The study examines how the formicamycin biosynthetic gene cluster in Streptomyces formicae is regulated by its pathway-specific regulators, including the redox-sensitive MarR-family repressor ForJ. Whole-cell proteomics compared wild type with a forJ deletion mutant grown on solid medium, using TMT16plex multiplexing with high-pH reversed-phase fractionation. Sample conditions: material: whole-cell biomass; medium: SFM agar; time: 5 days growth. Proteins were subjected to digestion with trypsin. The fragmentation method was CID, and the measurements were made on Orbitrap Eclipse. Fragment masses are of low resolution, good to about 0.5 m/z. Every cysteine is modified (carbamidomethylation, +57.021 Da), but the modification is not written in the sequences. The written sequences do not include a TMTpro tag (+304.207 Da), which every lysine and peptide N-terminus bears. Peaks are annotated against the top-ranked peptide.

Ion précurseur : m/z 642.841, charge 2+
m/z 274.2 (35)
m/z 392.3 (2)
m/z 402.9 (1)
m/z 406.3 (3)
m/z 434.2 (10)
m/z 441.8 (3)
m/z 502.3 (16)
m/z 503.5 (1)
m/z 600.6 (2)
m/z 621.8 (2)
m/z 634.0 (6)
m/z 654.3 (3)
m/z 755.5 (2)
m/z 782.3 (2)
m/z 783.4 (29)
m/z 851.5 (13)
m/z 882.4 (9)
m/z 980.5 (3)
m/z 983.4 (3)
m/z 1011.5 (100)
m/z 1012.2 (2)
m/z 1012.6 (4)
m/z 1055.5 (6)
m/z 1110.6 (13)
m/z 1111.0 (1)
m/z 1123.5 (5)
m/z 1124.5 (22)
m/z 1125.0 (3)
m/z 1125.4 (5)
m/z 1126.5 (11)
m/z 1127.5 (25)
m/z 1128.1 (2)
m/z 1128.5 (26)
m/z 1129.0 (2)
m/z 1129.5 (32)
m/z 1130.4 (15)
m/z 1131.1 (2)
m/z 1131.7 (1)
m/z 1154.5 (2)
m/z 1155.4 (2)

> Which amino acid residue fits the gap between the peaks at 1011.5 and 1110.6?
Observed 99.1, residue mass 99.1, matched to valine (V).

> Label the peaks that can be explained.
274.2  y2
406.3  a1
434.2  b1
502.3  y4
503.5  y4 M+1
634.0  parent-H2O^2
654.3  b3
783.4  b4
851.5  y7
882.4  b5
983.4  a6
1011.5  b6
1110.6  b7

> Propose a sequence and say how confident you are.
EGYEVEVR
Confidence: 0.99

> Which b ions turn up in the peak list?
b1, b3, b4, b5, b6 and b7.

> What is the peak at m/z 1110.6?
The signal at m/z 1110.6 corresponds to b7, namely the first 7 residues (EGYEVEV), charge 1+.

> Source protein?
Response regulator transcription factor (J4032_32340, A0ABY3X0K0), residues 24 to 31; it is shared, with other genes numbering 1.